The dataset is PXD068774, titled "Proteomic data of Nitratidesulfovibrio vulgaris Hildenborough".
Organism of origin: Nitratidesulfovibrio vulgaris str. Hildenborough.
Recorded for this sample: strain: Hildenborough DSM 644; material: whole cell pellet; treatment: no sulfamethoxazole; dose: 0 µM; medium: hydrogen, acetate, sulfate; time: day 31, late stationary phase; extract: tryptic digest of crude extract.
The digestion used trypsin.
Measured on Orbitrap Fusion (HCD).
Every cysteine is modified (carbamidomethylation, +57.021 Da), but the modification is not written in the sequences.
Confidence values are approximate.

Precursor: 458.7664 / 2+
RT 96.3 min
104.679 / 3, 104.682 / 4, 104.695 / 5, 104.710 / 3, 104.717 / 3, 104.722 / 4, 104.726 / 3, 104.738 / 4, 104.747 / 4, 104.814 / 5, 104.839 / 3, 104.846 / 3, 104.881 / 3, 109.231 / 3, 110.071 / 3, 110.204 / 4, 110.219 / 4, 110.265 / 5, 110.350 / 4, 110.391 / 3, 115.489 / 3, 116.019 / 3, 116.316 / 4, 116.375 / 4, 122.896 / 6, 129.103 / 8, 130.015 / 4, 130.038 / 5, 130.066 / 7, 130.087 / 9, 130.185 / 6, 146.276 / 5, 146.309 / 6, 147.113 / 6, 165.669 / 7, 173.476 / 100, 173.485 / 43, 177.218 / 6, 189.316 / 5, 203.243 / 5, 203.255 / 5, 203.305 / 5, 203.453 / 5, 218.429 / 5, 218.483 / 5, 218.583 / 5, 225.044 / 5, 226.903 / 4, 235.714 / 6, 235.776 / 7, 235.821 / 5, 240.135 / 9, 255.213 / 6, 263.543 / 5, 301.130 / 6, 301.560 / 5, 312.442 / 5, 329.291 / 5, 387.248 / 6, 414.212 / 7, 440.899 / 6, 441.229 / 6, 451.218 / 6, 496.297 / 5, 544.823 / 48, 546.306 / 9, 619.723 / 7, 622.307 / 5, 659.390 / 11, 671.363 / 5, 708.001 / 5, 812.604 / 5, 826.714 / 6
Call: GSLLHYVK (90%)
Modified residues: none
Precursor mass error: +0.5 ppm
Cleavages seen: 4 of 7
Protein: Periplasmic [NiFe] hydrogenase large subunit (hysA, Q72AS3)
Location: 423-430
Residues whose order the peaks leave open: G1-L3, H5-Y6
Peak labels:
ion	m/z
Imm-H	110.071
y_1-18	129.103
y_1-17	130.087
y_1	147.113
b_3-18	240.135
y_4	546.306
y_5	659.390
b_6	671.363